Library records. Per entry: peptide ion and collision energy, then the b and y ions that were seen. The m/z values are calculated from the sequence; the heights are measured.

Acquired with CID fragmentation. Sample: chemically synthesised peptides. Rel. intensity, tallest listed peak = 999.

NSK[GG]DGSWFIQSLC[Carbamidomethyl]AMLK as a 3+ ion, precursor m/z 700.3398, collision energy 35
260.1969 130 y2
280.1272 20 b4^2
311.6562 40 y5^2
352.1539 20 b6^2
368.1982 30 y6^2
391.2374 140 y3
411.7142 40 y7^2
444.2201 90 b3
445.1936 70 b7^2
462.2745 200 y4
475.7435 170 y8^2
518.7278 150 b8^2
532.2856 210 y9^2
559.2471 110 b4
575.2698 420 b9^2
605.8198 150 y10^2
616.2686 120 b5
622.3051 699 y5
639.2991 719 b10^2
682.8151 999 b11^2
703.3005 10 b6
735.3892 440 y6
739.3572 190 b12^2
742.3754 40 y12^2
770.8862 110 y13^2
819.3725 170 b13^2
822.4212 899 y7
828.3997 100 y14^2
854.8911 70 b14^2
889.3799 180 b7
920.4113 250 b15^2
949.4686 170 y15^2
950.4798 829 y8
976.9533 360 b16^2
992.9846 50 y16^2
1036.4482 330 b8
1063.5638 80 y9
1149.5323 140 b9
1210.6323 20 y10
1277.5909 20 b10

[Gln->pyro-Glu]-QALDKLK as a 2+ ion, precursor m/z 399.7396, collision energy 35
147.1128 320 y1
183.0764 90 b2
252.1630 100 y4^2
260.1969 390 y2
270.1448 30 b5^2
296.1605 230 b3
308.7050 509 y5^2
326.6869 30 b6^2
344.2236 90 y6^2
388.2918 999 y3
411.1874 150 b4
503.3188 779 y4
539.2824 120 b5
616.4028 130 y5
652.3665 569 b6

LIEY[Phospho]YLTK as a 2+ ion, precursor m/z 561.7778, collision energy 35
227.1754 180 b2
248.1605 40 y2
356.2180 30 b3
361.2445 10 y3
448.6937 20 y6^2
505.2357 80 y7^2
524.3079 30 y4
599.2477 20 b4
762.3110 10 b5
767.3375 140 y5
875.3950 50 b6
896.3801 999 y6
976.4427 30 b7
1009.4642 40 y7

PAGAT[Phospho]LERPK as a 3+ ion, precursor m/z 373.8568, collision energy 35
147.1128 62 y1
169.0972 375 b2
226.1186 624 b3
244.1656 250 y2
321.7003 125 y5^2
438.7024 250 b8^2
476.2366 999 y8^2
487.2288 62 b9^2
511.7552 500 y9^2
529.3093 62 y4

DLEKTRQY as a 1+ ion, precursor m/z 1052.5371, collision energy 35
466.2408 10 y3
486.2558 10 b4
567.2885 20 y4
587.3035 20 b5
695.3835 260 y5
743.4046 110 b6
824.4261 30 y6
871.4632 80 b7
937.5101 999 y7

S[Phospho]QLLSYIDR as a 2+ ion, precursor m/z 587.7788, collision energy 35
175.1190 20 y1
283.6503 10 y4^2
290.1459 80 y2
296.0642 80 b2
327.1663 30 y5^2
383.7083 30 y6^2
403.2299 140 y3
409.1483 480 b3
440.2504 40 y7^2
504.2797 40 y8^2
522.2324 500 b4
566.2933 300 y4
609.2643 40 b5
653.3253 999 y5
766.4094 390 y6
772.3277 40 b6
879.4935 100 y7
885.4117 30 b7
1000.4387 30 b8

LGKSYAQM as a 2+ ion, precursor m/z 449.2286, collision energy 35
150.0583 264 y1
171.1128 44 b2
278.1169 118 y2
299.2078 118 b3
310.6738 15 b6^2
349.1540 88 y3
364.1758 103 y6^2
374.7030 558 b7^2
386.2398 59 b4
392.6866 15 y7^2
512.2173 29 y4
549.3031 147 b5
599.2494 59 y5
620.3402 323 b6
727.3444 118 y6
748.3988 999 b7
784.3658 132 y7